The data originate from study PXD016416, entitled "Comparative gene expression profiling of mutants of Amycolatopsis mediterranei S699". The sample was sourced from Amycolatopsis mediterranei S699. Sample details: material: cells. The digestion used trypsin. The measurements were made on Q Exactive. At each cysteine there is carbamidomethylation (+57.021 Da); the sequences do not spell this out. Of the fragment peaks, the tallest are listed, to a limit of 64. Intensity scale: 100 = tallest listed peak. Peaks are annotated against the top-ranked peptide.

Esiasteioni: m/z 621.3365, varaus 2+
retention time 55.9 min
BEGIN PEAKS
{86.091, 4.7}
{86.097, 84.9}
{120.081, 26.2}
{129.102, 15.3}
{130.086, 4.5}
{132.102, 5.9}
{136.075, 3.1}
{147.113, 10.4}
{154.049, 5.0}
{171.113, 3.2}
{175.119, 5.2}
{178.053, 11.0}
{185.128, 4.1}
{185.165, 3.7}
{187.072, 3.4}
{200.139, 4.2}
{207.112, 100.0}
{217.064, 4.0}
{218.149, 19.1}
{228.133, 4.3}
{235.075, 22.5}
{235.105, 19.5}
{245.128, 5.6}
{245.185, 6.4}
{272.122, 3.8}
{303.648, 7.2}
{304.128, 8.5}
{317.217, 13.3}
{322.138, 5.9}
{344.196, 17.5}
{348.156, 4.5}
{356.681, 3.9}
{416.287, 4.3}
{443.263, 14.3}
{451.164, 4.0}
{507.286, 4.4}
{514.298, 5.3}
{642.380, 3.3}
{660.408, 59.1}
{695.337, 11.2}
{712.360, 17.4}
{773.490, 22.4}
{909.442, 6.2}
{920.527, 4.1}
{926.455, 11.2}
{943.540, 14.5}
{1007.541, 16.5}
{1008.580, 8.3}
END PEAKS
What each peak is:
147.113 y(1) +K
218.149 y(2) +A
317.217 y(3) +V
416.287 y(4) +V
660.408 y(6) +PF
773.490 y(7) +L
920.527 y(8) +M[Oxidation]
235.105 b(2) +SF
322.138 b(3) +S
129.102 y(1)-H2O
130.086 y(1)-NH3
200.139 y(2)-H2O
304.128 b(3)-H2O
451.164 b(4)-H2O
207.112 a(2)
171.113 int(VA)
217.064 int(SM[Oxidation]-H2O)
235.075 int(SM[Oxidation])
245.128 int(PF)
344.196 int(PFV)
348.156 int(SM[Oxidation]L)
443.263 int(PFVV)
514.298 int(PFVVA)
86.097 immonium L/I
120.081 immonium F
Sequence: SFSM[Oxidation]LPFVVAK [firm, 99%]
Modifications: oxidation on M4 | Bond coverage: 8 of 10 | From protein: Small ribosomal subunit protein uS4 (rpsD, A0A9R0NRC1) | Protein positions: 144-154 | Organism: Amycolatopsis mediterranei | Neutral mass: 1240.658 Da | Stretches of unproven order: S1-F2, P6-F7